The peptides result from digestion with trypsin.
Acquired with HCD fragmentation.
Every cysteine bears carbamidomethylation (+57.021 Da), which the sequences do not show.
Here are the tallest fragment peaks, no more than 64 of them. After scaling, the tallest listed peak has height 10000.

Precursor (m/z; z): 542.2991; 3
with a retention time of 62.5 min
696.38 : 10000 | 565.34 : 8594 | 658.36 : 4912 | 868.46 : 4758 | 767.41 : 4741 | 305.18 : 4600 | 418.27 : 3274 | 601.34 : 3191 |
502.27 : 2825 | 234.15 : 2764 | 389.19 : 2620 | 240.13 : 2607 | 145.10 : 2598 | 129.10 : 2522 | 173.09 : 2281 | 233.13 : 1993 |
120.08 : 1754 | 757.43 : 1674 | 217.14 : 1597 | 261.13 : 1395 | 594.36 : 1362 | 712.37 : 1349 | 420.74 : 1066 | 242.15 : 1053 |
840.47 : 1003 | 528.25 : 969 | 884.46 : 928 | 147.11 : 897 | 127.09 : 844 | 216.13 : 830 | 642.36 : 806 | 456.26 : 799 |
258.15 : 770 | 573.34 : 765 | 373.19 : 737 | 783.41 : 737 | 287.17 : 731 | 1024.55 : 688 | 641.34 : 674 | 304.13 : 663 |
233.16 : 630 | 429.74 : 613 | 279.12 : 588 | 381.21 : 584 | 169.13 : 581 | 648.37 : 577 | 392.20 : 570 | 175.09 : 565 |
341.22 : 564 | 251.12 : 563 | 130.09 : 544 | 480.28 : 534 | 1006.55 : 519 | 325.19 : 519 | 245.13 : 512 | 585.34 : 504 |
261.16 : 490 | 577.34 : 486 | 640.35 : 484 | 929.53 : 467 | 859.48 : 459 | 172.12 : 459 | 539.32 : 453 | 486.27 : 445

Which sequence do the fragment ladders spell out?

For precursor m/z 542.2991 and charge 3+: neutral mass 1623.875 Da.

y series from the C-terminal end, starting value H2O + H+ (19.018):
y1 147.11: +128.09 = K
y2 234.15: +87.04 = S
y3 305.18: +71.03 = A
y4 418.27: +113.09 = L/I
y5 565.34: +147.07 = F
y6 696.38: +131.04 = M
y7 767.41: +71.03 = A
y8 868.46: +101.05 = T
y 1024.55: +156.09 = a gap (could be R, or G + V, in either order)
From the last y ion to the intact peptide (MH+): 600.33 = unidentified residues

Take a proton (1.007) as the start and read the b series from the N-terminus:
b2 261.13: +260.12 = a gap (could be L/I + M(+15.99), or P + Y, in either order)
b3 389.19: +128.06 = Q
b4 502.27: +113.08 = L/I
b5 601.34: +99.07 = V
b6 658.36: +57.02 = G
b7 757.43: +99.07 = V

Partial sequence: [260.12 Da]QLVGVTAMFLASK. I and L are not distinguished.

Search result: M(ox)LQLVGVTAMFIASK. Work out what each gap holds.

260.12: M(ox)L, 260.119 by calculation
Total: 1623.873 Da calculated, 1623.875 Da from the precursor.

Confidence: 99%
Peak assignments: y(6) = 696.38, y(5) = 565.34, b(6) = 658.36, y(8) = 868.46, y(7) = 767.41, y(3) = 305.18, y(4) = 418.27, b(5) = 601.34, b(4) = 502.27, y(2) = 234.15, b(3) = 389.19, int. GVT-H2O = 240.13, int. TA-CO = 145.10, y(1)-H2O = 129.10, int. TA = 173.09, a(2) = 233.13, imm. F = 120.08, b(7) = 757.43, b(2) = 261.13, b(6)-CH4SO = 594.36, int. LQ = 242.15, b(8)-H2O = 840.47, y(1) = 147.11, y(2)-H2O = 216.13, int. GVT = 258.15, a(5) = 573.34, y(3)-H2O = 287.17, y(10) = 1024.55, b(6)-NH3 = 641.34, int. TAM = 304.13, int. FI-CO = 233.16, int. MF = 279.12, int. MFI = 392.20, int. QLV = 341.22, int. MF-CO = 251.12, y(1)-NH3 = 130.09, y(10)-H2O = 1006.55, b(3)-CH4SO = 325.19, int. FI = 261.16, b(6)-H2O = 640.35